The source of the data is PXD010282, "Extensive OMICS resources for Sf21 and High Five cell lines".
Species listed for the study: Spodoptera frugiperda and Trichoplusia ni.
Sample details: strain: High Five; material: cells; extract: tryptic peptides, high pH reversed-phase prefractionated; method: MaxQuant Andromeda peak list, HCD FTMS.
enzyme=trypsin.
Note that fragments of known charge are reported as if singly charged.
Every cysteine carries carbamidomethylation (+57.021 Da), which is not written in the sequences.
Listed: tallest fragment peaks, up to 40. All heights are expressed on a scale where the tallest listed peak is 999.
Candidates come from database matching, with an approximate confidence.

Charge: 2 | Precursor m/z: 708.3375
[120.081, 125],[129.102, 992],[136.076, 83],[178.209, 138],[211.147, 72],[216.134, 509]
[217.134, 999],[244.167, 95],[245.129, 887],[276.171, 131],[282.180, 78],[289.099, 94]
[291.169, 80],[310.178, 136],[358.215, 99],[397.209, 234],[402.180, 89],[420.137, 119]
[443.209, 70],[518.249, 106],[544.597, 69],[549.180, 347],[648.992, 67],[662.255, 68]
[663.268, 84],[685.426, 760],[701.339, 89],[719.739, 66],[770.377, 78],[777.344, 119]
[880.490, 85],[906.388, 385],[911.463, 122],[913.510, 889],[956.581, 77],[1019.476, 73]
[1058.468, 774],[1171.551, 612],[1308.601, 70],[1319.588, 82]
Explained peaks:
310.178 → y2 +KY
397.209 → y3 +S
770.377 → y6 +MEI
1058.468 → y8 +CQ
1171.551 → y9 +I
245.129 → b2 +PF
358.215 → b3 +I
518.249 → b4 +C
777.344 → b6 +QM
906.388 → b7 +E
1019.476 → b8 +I
217.134 → a2
216.134 → internal SK
289.099 → internal CQ
402.180 → internal ICQ
420.137 → internal CQM
549.180 → internal CQME
120.081 → imm. F
136.076 → imm. Y
Assignment: PFICQMEISKY (90%)
Modified residues: only the fixed ones
Chemical formula: C64H98N14O18S2
Error: -1.4 ppm
Explained intensity: 58%
Backbone bonds with an ion: 8 of 10
Precursor neutral mass: 1414.660 Da
Residues the ladder does not order: P1-F2, K10-Y11